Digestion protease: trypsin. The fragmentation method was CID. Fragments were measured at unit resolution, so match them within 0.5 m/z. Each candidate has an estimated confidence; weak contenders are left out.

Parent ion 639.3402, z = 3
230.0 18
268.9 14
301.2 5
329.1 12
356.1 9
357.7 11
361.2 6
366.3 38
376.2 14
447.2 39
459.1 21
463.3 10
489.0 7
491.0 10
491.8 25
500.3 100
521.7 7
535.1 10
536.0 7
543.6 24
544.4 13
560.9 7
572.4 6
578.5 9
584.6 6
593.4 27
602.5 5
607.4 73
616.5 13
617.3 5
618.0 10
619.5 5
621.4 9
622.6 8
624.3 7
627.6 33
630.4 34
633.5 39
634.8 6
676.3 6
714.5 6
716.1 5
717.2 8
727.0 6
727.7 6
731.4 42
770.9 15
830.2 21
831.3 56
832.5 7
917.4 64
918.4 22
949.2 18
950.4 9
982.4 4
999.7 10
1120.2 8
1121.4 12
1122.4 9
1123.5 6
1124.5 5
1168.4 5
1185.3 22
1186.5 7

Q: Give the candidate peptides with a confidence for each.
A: [TMT6plex]-VC[Carbamidomethyl]NGGISPGNPGNSK[TMT6plex] (99%)

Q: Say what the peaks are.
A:
301.2  a1
329.1  b1
366.3  y5^2+
376.2  y1
459.1  b7^2+
463.3  y2
500.3  y8^2+
543.6  y9^2+
593.4  b10^2+
633.5  parent-H2O^3+
714.5  y13^2+
717.2  b5
731.4  y5
770.9  b14^2+
917.4  b7
918.4  b7 iso1

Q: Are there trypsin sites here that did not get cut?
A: No.